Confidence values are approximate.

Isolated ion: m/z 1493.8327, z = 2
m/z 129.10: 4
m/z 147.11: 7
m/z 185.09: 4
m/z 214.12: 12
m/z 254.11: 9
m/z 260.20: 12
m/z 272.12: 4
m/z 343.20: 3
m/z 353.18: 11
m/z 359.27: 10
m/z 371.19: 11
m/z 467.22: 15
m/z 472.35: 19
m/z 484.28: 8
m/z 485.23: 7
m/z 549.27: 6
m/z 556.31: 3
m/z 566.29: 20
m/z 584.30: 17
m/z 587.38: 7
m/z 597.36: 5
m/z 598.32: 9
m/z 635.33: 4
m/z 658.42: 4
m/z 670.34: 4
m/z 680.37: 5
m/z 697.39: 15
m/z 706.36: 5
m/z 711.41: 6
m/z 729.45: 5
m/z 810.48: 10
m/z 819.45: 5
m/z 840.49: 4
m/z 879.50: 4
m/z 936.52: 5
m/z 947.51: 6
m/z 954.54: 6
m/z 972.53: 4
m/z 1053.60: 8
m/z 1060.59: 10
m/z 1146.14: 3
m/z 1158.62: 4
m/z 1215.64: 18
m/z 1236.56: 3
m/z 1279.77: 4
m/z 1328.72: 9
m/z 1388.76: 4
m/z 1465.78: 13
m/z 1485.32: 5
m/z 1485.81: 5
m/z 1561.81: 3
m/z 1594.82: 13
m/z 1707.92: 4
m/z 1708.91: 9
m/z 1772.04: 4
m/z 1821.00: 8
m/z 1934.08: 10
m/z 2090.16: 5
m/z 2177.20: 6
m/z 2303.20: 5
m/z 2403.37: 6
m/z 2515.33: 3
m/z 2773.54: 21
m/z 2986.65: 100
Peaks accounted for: 147.11 y1 +K, 260.20 y2 +I, 359.27 y3 +V, 472.35 y4 +L, 587.38 y5 +D, 658.42 y6 +A, 729.45 y7 +A, 972.53 y9 +NE, 1158.62 y10 +W, 1215.64 y11 +G, 1328.72 y12 +L, 1465.78 y13 +H, 1594.82 y14 +E, 1707.92 y15 +L, 1821.00 y16 +L, 1934.08 y17 +L, 2090.16 y19 +GV, 2177.20 y20 +S, 2403.37 y22 +IL, 2773.54 y26, 214.12 b2 +VN, 584.30 b6, 697.39 b7 +I, 810.48 b8 +L, 954.54 b10 +SG, 1053.60 b11 +V, 1279.77 b13 +LL, 1772.04 b17, 2515.33 b24, 129.10 y1-H2O, 840.49 y8-H2O, 467.22 b5-H2O, 566.29 b6-H2O, 879.50 b9-H2O, 936.52 b10-H2O, 556.31 a6, 1485.32 precursor-NH3++, 2986.65 precursor, 185.09 int. PS, 254.11 int. PSS-H2O, 272.12 int. PSS, 371.19 int. PSSV, 484.28 int. PSSVI, 597.36 int. PSSVIL
Top candidate: VNPSSVILSGVLLLEHLGWNEAADLVIK - 0.99
Mass error: -1.0 ppm | Explained intensity: 80% | Cleavages seen: 22 of 27 | Protein match: Isocitrate dehydrogenase [NADP] (icd, P39126) | Position in protein: 357-384 | Taxon: Bacillus subtilis | Observed mass: 2985.651 Da | Stretches of unproven order: V1-N2, P3-V6, N20-E21

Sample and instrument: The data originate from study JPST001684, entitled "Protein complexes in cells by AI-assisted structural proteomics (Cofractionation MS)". The biological source of the sample is Bacillus subtilis subsp. subtilis str. 168. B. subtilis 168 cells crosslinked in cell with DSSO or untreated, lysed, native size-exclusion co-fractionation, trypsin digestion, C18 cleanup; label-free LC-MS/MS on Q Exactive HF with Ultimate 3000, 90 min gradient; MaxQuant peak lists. Conditions of this sample: strain: 168. Peptides were produced with trypsin as the protease.